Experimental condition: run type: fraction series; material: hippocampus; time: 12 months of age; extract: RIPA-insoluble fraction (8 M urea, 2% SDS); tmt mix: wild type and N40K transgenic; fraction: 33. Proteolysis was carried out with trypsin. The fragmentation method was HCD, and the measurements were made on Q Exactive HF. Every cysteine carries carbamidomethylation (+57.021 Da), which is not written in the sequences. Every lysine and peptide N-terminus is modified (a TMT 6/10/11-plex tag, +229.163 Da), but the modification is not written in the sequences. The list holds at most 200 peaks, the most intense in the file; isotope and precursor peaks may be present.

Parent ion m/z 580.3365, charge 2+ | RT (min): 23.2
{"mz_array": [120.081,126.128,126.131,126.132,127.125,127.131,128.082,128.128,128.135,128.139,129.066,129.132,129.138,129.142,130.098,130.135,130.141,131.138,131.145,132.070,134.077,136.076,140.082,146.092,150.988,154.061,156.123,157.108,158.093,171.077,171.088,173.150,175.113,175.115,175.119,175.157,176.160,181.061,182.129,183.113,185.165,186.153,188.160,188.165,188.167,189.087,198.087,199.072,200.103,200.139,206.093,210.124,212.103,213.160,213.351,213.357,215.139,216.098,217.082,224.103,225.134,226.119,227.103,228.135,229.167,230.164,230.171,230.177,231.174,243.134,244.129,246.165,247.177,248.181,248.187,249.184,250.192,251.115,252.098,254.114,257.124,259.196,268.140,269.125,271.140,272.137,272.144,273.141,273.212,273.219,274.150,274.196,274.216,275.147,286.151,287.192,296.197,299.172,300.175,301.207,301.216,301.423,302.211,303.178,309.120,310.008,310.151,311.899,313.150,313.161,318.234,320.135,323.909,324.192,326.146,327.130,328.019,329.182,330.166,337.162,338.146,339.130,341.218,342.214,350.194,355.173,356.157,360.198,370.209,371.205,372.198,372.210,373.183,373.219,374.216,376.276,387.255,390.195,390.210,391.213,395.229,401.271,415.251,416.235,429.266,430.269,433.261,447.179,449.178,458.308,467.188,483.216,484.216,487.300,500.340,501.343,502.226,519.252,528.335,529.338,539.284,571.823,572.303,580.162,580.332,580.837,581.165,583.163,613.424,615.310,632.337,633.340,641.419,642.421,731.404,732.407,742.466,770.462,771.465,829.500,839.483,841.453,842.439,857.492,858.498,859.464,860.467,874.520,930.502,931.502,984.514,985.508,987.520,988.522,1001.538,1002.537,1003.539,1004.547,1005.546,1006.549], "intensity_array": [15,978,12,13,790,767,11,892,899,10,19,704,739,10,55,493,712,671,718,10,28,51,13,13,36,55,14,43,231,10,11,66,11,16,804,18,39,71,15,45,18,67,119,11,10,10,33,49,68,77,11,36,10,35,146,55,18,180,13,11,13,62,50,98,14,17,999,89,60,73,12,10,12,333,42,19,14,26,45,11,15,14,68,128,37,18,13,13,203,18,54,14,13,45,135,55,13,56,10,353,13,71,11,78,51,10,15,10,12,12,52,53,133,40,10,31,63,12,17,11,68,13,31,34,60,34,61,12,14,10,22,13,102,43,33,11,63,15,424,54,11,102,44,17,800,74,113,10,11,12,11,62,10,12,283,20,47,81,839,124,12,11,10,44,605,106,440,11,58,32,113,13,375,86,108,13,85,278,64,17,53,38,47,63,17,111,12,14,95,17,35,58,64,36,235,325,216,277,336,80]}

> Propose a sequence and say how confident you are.
* AQVIESQR - 99%

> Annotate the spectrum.
230.17 (cleaved tag); 126.13 (tag reporter); 128.14 (tag reporter); 128.13 (tag reporter); 528.34 (b3); 175.12 (y1); 429.27 (b2); 127.13 (tag reporter); 127.13 (tag reporter); 129.14 (tag reporter); 131.15 (tag reporter); 130.14 (tag reporter); 129.13 (tag reporter); 131.14 (tag reporter); 580.33 (precursor^2+); 130.14 (tag reporter); 390.21 (y3); 641.42 (b4); 301.21 (b1); 500.34 (a3); 770.46 (b5); 158.09 (y1-NH3); 273.21 (a1); 216.10 (internal SQ); 286.15 (y2-NH3); 529.34 (b3 isotope); 632.34 (y5); 859.46 (y7); 731.40 (y6); 580.84 (precursor^2+ isotope); 373.18 (y3-NH3); 401.27 (a2); 228.14 (internal QV); 642.42 (b4 isotope); 742.47 (a5); 519.25 (y4); 303.18 (y2); 200.14 (internal QV-CO); 430.27 (b2 isotope); 243.13 (internal IE); 771.47 (b5 isotope); 857.49 (b6); 231.17 (cleaved tag isotope); 613.42 (a4); 391.21 (y3 isotope); 839.48 (b6-H2O); 199.07 (internal ES-H2O); 842.44 (y7-NH3); 502.23 (y4-NH3); 157.11 (y1-H2O); 841.45 (y7-H2O); 213.16 (internal VI); 198.09 (internal SQ-H2O); 615.31 (y5-NH3); 341.22 (internal QVI); 372.20 (y3-H2O); 501.34 (a3 isotope); 185.17 (internal VI-CO); 215.14 (internal IE-CO); 330.17 (internal IES); 858.50 (b6 isotope); 829.50 (a6); 633.34 (y5 isotope); 732.41 (y6 isotope); 126.13 (tag reporter); 217.08 (internal ES); 126.13 (tag reporter); 860.47 (y7 isotope); 571.82 (precursor-NH3^2+); 302.21 (b1 isotope); 189.09 (internal ES-CO); 129.14 (tag reporter); 128.14 (tag reporter)

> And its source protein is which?
Centrosome-associated protein CEP250 (Cep250, Q60952), residues 1527 to 1534.